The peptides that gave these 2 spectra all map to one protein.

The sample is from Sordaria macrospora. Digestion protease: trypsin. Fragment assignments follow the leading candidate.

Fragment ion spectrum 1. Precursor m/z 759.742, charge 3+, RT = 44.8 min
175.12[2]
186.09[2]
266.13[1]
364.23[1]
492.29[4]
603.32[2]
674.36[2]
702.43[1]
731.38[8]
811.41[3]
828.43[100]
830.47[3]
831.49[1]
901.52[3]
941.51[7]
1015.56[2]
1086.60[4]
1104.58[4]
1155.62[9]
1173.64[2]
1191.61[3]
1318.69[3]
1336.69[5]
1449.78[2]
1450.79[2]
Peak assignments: y1 175.12, y5 603.32, y6 674.36, y7 731.38, y8 828.43, y9 941.51, y10 1104.58, y11 1191.61, b3 364.23, b4 492.29, b6 702.43, b8 901.52, b9 1015.56, b10 1086.60, b11 1173.64, b12 1336.69, b13 1449.78, y8-NH3 811.41, b11-H2O 1155.62, b12-H2O 1318.69, int AN 186.09, int HQ 266.13, b13 13C 1450.79
Best match: ILHQPLQANASYIPGAQNSVR
Confidence: 0.99

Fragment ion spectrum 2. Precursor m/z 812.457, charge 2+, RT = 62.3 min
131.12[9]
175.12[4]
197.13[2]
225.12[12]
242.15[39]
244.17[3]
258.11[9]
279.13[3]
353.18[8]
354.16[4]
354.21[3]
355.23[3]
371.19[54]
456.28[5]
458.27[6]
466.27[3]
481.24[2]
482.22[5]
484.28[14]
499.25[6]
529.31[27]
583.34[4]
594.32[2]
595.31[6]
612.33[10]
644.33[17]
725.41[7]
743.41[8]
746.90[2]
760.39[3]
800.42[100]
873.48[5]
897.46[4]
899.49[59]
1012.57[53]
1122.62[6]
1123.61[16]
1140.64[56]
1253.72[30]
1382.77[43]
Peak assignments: y1 175.12, y4 458.27, y5 529.31, y6 644.33, y7 743.41, y8 800.42, y9 899.49, y10 1012.57, y11 1140.64, y12 1253.72, y13 1382.77, b2 242.15, b3 371.19, b4 484.28, b5 612.33, b6 725.41, y3-NH3 354.21, y11-H2O 1122.62, y11-NH3 1123.61, y14-H2O++ 746.90, b2-NH3 225.12, b3-H2O 353.18, b3-NH3 354.16, b4-H2O 466.27, b5-H2O 594.32, b5-NH3 595.31, a4 456.28, int PV 197.13, int QE 258.11, int IQL 355.23, int QEIQ 499.25
Best match: IQEIQLVGVDASPVR
Confidence: 0.99

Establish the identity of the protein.
High-temperature-induced dauer-formation protein (SMACR_06534, A0A8S8ZXE5).

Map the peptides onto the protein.
ILHQPLQANASYIPGAQNSVR (344-364), IQEIQLVGVDASPVR (762-776).

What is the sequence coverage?
The sequence coverage is 36 of 876 residues, equal to 4%.